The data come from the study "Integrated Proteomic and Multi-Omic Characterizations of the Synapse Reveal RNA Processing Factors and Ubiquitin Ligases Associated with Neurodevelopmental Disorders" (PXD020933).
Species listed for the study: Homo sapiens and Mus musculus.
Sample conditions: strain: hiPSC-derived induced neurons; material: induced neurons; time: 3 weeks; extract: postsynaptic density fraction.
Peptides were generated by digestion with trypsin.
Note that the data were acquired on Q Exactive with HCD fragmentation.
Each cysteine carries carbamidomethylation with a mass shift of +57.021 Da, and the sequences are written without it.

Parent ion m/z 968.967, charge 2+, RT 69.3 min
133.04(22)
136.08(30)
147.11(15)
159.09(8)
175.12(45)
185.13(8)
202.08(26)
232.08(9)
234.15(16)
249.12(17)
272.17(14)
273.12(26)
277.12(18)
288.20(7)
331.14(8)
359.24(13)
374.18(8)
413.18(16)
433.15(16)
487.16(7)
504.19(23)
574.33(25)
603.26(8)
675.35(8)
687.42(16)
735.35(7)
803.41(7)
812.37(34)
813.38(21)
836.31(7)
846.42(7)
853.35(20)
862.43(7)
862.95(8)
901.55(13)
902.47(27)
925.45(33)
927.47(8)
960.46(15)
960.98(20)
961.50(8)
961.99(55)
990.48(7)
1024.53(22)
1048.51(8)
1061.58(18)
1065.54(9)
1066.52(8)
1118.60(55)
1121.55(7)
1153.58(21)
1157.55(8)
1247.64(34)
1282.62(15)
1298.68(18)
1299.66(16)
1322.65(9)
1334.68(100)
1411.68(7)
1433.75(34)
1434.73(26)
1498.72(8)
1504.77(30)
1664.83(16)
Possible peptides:
1) NSACAVSEGCTLLSQALR (high)
Matched intensity: 49%
Cleavages seen: 14 of 17
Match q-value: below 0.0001
Observed mass: 1935.919 Da
Stretches of unproven order: N1-S2, T11-L12, S14-Q15
Annotation:
Imm-C(cam): 133.04
y1: 175.12
internal-AL: 185.13
b2: 202.08
internal-AC: 232.08
b3: 273.12
y2: 288.20
internal-CAV: 331.14
y3: 359.24
b4: 433.15
b5-NH3: 487.16
b5: 504.19
y5: 574.33
b6: 603.26
y6: 687.42
y8: 901.55
p-NH3++: 960.46
y9: 1061.58
y10: 1118.60
y11: 1247.64
y12: 1334.68
y13: 1433.75
y14: 1504.77
y15: 1664.83